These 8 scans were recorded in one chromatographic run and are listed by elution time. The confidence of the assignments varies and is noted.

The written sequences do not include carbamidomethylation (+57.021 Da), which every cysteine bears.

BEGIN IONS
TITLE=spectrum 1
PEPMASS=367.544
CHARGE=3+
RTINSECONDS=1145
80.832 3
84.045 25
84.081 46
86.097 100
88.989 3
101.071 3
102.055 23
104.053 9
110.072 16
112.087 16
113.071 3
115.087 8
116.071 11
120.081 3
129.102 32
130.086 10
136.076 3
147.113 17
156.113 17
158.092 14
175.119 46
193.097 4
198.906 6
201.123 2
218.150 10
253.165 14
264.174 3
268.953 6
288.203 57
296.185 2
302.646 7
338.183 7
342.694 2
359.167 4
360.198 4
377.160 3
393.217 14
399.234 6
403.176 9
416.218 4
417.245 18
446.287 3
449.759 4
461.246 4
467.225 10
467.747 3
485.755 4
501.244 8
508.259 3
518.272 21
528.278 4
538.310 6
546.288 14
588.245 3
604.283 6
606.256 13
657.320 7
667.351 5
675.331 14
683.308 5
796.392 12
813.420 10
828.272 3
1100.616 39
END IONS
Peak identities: 84.045 immonium E-H2O | 86.097 immonium L/I | 102.055 immonium E | 112.087 immonium R-NH3 | 158.092 y(1)-NH3 | 175.119 y(1) | 253.165 b(2)-NH3 | 342.694 b(5)^2 | 399.234 b(3) | 416.218 y(6)^2 | 417.245 y(3) | 528.278 y(4)-H2O | 538.310 b(4)-NH3 | 546.288 y(4) | 667.351 b(5)-NH3 | 813.420 y(6)-H2O | 1100.616 parent
Call: RLEREIER (strong)
Mods: none
Calculated monoisotopic mass: 1099.6098 Da
Precursor neutral mass: 1099.610 Da
Order not shown by the fragments: R1-L2, I6-E7

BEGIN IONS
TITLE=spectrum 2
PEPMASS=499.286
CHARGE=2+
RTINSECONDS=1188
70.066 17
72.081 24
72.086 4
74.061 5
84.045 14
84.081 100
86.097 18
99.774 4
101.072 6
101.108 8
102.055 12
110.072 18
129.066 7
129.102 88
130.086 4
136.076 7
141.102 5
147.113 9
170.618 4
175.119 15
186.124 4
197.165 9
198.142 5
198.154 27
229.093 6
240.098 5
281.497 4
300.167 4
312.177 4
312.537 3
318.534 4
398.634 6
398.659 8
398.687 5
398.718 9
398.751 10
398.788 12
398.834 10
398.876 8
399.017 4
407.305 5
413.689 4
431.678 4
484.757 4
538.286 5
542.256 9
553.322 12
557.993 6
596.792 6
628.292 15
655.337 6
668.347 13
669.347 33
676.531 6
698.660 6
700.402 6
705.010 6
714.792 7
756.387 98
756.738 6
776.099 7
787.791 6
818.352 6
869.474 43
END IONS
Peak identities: 74.061 immonium T | 84.045 immonium E-H2O | 84.081 immonium K-NH3 | 86.097 immonium L/I | 101.108 a(1) | 102.055 immonium E | 110.072 immonium H | 129.102 y(1)-H2O | 130.086 y(1)-NH3 | 147.113 y(1) | 542.256 y(4) | 655.337 y(5) | 756.387 y(6) | 869.474 y(7)
Call: KLTIEHEK (moderate); alternatively KITIEHEK (very weak)
Precursor neutral mass: 996.557 Da

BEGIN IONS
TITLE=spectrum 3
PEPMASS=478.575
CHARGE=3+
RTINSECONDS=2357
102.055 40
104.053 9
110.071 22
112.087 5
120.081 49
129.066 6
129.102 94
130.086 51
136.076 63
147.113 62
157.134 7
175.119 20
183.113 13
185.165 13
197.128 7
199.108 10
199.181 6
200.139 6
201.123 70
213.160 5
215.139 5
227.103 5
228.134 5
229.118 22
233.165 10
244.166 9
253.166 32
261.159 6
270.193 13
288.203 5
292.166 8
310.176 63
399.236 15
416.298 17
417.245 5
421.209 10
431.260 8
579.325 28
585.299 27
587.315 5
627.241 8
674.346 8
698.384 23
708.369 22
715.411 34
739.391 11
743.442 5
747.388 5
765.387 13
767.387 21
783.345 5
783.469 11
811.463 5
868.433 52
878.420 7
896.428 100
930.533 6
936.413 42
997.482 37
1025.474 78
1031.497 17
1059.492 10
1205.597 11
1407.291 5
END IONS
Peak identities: 102.055 immonium E | 104.053 immonium M | 112.087 immonium R-NH3 | 129.102 y(1)-H2O | 130.086 y(1)-NH3 | 136.076 immonium Y | 147.113 y(1) | 201.123 a(2) | 229.118 b(2) | 292.166 y(2)-H2O | 310.176 y(2) | 399.236 internal EIR | 421.209 y(3)-H2O | 627.241 internal PPDGME | 936.413 y(8) | 1205.597 y(10)
Call: VEIRPPDGMEYK (moderate)
Precursor neutral mass: 1432.703 Da

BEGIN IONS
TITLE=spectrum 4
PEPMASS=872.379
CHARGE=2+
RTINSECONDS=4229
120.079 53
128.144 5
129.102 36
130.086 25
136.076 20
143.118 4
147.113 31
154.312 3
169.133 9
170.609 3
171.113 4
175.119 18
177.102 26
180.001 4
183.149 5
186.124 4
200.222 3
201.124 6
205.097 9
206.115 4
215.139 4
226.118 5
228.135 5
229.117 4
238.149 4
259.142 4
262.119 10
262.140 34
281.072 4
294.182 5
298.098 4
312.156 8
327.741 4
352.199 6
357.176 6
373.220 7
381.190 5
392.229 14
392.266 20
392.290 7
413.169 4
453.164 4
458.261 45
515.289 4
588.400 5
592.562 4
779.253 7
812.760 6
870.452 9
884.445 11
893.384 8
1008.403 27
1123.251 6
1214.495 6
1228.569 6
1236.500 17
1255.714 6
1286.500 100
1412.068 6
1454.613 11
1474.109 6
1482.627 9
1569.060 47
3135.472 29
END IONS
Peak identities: -
Call: no peptide assigned
Precursor neutral mass: 1742.743 Da

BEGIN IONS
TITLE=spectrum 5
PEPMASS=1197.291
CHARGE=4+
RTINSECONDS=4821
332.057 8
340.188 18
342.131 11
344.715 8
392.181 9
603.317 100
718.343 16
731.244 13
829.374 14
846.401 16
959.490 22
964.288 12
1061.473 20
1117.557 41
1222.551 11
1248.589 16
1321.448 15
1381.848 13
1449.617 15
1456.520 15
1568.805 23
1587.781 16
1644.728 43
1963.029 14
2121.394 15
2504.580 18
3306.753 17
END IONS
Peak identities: -
Call: unassigned
Precursor neutral mass: 4785.135 Da

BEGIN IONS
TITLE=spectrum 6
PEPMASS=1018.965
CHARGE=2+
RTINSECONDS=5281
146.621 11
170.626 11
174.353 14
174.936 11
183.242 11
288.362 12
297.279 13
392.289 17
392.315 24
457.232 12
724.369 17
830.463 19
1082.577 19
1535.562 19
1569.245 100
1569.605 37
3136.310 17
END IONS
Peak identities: -
Call: none found
Precursor neutral mass: 2035.915 Da

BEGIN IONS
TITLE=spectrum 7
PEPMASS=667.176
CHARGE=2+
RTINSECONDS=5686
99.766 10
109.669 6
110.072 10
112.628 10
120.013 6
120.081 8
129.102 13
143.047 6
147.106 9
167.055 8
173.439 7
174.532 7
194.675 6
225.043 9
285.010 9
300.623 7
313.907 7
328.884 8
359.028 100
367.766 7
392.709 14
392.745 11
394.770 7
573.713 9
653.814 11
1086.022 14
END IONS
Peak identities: -
Call: no reliable match
Precursor neutral mass: 1332.337 Da

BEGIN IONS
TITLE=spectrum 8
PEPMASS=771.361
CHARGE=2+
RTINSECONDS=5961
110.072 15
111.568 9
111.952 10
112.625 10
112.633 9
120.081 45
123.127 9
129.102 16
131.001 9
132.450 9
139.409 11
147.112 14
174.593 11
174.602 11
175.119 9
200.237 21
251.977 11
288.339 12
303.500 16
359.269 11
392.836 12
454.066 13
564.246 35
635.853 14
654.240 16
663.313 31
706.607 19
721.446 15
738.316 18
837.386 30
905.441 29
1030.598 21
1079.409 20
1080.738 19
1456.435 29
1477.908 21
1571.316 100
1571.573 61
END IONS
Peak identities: -
Call: not identified
Precursor neutral mass: 1540.707 Da

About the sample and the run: The sample analysed here came from Schistosoma mansoni. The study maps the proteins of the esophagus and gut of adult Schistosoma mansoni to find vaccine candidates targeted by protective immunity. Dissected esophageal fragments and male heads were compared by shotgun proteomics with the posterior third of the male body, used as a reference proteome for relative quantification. Sample conditions: material: esophageal fragment; time: adult, 45 days after mouse infection. The peptides come from proteins digested with trypsin.